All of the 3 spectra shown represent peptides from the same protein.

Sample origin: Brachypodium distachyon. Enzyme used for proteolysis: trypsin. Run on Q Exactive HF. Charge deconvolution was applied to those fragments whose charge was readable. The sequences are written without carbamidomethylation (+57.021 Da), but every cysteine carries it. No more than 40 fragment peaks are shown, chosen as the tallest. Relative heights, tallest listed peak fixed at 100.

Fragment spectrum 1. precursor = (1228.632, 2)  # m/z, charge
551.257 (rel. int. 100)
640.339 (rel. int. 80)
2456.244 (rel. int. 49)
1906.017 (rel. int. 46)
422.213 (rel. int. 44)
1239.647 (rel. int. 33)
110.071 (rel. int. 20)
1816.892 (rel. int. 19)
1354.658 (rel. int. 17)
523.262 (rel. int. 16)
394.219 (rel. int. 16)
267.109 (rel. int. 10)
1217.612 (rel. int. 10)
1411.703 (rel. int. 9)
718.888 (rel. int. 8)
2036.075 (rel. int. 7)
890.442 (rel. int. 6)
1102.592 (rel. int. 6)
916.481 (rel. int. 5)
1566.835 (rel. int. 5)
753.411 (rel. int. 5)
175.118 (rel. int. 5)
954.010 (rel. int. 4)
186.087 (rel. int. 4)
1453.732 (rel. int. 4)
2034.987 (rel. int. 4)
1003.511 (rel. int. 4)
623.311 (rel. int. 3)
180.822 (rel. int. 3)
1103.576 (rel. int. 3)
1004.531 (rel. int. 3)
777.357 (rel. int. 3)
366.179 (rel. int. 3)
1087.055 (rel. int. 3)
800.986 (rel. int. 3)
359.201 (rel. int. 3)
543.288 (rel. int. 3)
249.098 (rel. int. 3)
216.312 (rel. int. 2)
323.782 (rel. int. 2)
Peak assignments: b5 (551.26), y6 (640.34), prec (2456.24), y17 (1906.02), b4 (422.21), y11 (1239.65), imm(H) (110.07), b16 (1816.89), b12 (1354.66), a5 (523.26), a4 (394.22), int. HE (267.11), b11 (1217.61), b8 (890.44), b10 (1102.59), y8 (916.48), y14 (1566.84), y7 (753.41), y1 (175.12), b2 (186.09), y13 (1453.73), b9 (1003.51), y6-NH3 (623.31), b7 (777.36), int. VHE (366.18), y3 (359.20), y5 (543.29), int. HE-H2O (249.10)
Putative peptide: ANVHEPEILVDHSVYLPPSPSR
P(correct): 99%
Other candidates: none

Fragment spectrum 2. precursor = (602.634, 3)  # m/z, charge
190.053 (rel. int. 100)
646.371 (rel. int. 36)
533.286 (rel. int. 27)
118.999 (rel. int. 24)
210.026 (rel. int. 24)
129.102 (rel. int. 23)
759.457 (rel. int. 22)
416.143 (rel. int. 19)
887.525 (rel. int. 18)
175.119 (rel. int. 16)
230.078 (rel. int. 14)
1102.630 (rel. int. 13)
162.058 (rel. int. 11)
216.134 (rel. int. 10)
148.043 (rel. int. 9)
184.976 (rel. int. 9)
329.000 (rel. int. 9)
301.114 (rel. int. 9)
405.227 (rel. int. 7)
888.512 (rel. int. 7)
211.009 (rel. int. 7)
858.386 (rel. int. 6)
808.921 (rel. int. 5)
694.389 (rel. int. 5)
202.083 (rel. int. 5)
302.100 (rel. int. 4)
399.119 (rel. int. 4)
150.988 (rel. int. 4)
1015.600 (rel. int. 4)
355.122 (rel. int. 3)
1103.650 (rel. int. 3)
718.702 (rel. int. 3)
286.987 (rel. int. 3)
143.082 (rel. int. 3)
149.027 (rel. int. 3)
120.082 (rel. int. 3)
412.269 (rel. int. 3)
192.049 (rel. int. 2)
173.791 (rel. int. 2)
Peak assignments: b1 (190.05), y5 (646.37), y4 (533.29), y6 (759.46), int. NDAD (416.14), y7 (887.53), y1 (175.12), int. ND (230.08), y9 (1102.63), a1 (162.06), int. SK (216.13), int. NDA (301.11), y3 (405.23), y14(2+) (808.92), y12(2+) (694.39), int. ND-CO (202.08), int. DAD (302.10), y8 (1015.60), b3-CH4SO (355.12)
Putative peptide: (+42.01)-M(+15.99)NDADVSKQILQMVR
P(correct): 99%
Other candidates: none

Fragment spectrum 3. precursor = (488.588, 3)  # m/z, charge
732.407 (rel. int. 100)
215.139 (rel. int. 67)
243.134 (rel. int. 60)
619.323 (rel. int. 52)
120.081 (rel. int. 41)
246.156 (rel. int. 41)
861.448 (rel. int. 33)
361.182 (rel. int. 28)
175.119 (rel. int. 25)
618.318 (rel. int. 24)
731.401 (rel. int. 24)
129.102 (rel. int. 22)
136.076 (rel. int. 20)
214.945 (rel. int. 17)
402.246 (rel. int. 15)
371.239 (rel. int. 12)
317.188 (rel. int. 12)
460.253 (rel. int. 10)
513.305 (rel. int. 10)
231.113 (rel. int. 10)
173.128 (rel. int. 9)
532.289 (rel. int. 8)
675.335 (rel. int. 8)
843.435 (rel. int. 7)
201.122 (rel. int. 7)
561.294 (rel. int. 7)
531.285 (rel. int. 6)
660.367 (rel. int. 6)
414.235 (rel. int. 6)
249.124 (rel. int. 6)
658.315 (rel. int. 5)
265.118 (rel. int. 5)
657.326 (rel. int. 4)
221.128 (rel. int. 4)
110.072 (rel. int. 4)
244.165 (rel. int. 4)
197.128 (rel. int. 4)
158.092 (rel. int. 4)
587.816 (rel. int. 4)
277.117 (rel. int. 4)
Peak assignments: imm(F) (120.08), y2 (246.16), y3 (361.18), y1 (175.12), y4 (460.25), b5 (513.31), y6 (675.34), y5 (561.29), b6 (660.37), b4 (414.24), y6-NH3 (658.32), y6-H2O (657.33), y1-NH3 (158.09)
Putative peptide: DGKIVFENTVDAR
P(correct): 99%
Other candidates: none

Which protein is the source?
Vacuolar ATP synthase subunit E (LOC100841638, A0A0Q3GCU2).

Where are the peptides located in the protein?
MNDADVSKQILQMVR (1-15), ANVHEPEILVDHSVYLPPSPSR (157-178), DGKIVFENTVDAR (196-208).

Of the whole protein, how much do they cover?
The coverage comes to 50 of 227 residues, or 22%.